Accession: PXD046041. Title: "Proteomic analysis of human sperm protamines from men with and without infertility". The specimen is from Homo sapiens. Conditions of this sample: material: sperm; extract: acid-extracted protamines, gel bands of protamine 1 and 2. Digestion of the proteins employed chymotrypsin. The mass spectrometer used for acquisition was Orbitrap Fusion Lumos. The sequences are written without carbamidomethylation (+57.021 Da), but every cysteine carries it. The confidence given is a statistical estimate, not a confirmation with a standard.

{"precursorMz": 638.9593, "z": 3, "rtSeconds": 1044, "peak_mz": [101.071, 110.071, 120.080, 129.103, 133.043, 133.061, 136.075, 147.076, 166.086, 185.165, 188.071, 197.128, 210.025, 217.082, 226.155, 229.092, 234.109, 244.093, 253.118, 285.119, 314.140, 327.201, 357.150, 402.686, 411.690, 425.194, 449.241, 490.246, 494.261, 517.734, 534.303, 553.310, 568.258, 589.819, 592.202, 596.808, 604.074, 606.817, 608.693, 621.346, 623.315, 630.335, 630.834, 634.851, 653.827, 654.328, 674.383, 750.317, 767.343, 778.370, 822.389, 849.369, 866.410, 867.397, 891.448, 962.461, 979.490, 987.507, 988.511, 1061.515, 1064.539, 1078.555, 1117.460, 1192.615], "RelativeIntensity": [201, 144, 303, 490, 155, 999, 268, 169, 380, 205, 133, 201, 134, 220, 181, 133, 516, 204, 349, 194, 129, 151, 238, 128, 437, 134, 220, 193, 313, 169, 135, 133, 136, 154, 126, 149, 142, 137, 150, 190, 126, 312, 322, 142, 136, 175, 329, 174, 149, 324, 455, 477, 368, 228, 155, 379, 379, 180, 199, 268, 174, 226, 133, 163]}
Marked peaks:
- y1, 133.061
- y2, 234.109
- b2, 244.093
- b7, 767.343
- b8, 866.410
- b9, 979.490
- b9^2, 490.246
- b10, 1078.555
- b11, 1192.615
- b11^2, 596.808
- b12^2, 653.827
- y2-NH3, 217.082
- y5-NH3, 592.202
- b7-NH3, 750.317
- b8-NH3, 849.369
- b8-NH3^2, 425.194
- b9-NH3, 962.461
- b10-NH3, 1061.515
- a1, 101.071
- immonium H, 110.071
- immonium C(cam), 133.043
- b12^2 isotope, 654.328
Interpretation: QDSLGHEVIVNNQCSTN
How sure: 0.99
Modified residues: only the fixed ones
Precursor error: +1.2 ppm
Backbone bonds with an ion: 9 of 16
Neutral mass: 1913.856 Da
Specificity: one end was not made by the enzyme
Order taken from the database: Q1-D2, S3-E7, Q13-S15